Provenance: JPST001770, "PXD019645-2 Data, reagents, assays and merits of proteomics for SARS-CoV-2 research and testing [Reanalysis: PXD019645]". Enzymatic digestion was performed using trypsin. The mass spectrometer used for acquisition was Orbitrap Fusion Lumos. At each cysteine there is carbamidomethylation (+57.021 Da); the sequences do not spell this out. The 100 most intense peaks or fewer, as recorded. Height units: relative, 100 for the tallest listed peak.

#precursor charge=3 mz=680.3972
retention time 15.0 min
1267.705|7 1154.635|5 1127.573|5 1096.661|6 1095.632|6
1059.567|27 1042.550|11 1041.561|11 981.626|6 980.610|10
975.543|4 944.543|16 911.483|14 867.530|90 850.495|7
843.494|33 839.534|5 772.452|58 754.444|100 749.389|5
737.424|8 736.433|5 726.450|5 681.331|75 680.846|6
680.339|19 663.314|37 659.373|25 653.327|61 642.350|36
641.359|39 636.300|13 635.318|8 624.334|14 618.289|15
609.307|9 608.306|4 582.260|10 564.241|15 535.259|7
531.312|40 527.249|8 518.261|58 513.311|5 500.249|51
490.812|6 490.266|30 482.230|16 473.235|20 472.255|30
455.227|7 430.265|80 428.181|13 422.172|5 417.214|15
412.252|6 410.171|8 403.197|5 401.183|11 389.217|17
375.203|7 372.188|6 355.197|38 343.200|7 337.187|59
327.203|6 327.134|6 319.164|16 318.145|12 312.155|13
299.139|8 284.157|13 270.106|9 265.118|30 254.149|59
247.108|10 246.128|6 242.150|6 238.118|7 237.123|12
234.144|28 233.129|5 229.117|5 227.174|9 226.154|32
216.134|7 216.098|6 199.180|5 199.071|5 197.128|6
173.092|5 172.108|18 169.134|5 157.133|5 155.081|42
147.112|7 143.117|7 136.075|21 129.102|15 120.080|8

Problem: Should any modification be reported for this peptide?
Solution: No.

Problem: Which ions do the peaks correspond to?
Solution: y1-H2O at 129.102, y1 at 147.112, a2 at 216.134, y2 at 234.144, int. PVS at 284.157, int. LQT at 343.200, y4-H2O at 412.252, y4 at 430.265, b9²⁺ at 490.812, y5-H2O at 513.311, y5 at 531.312, b6-NH3 at 624.334, b6 at 641.359, y6-NH3 at 642.350, y6 at 659.373, a7 at 726.450, b7-H2O at 736.433, b7-NH3 at 737.424, b7 at 754.444, y7 at 772.452, a8 at 839.534, y8 at 843.494, b8-NH3 at 850.495, b8 at 867.530, y9 at 944.543, b9 at 980.610, y10-H2O at 1041.561, y10-NH3 at 1042.550, y10 at 1059.567, b10 at 1095.632, y11-H2O at 1154.635, b12 at 1267.705

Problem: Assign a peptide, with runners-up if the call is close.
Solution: KDLNGILLLDTALQTPVSK, 0.99